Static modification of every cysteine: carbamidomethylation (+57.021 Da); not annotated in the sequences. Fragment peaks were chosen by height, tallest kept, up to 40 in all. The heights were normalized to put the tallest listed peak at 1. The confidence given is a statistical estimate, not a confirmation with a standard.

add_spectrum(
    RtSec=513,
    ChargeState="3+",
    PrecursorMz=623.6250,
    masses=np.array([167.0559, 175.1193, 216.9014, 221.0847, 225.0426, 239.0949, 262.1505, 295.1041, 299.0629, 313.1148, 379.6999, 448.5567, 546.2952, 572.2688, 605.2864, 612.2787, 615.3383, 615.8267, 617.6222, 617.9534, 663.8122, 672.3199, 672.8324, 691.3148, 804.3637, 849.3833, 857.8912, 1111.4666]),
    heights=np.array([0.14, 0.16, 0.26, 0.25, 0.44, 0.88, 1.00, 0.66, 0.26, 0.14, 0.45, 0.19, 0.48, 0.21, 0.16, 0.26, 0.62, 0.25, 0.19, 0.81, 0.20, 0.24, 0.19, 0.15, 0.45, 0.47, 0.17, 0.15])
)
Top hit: GPGAQDAENRDRNPESR (90%)
PTMs: none
Formula: C72H117N29O30
Theoretical neutral mass: 1867.8521 Da
Intensity explained: 47%
Neutral mass: 1867.853 Da
Order taken from the database: G1-P2, G3-D6, A7-D11, R12-N13, P14-E15
What each peak is: 175.1193 is y1; 262.1505 is y2; 379.6999 is y6 2+; 572.2688 is y15 3+; 617.6222 is prec-H2O 3+; 617.9534 is prec-NH3 3+; 663.8122 is y11-NH3 2+; 672.3199 is y11 2+; 691.3148 is b13 2+; 804.3637 is b15 2+; 849.3833 is y15-NH3 2+; 857.8912 is y15 2+; 1111.4666 is b11

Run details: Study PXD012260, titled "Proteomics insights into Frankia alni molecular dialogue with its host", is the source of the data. Organism(s): Frankia alni ACN14a. Digested with trypsin. The measurements were made on Q Exactive.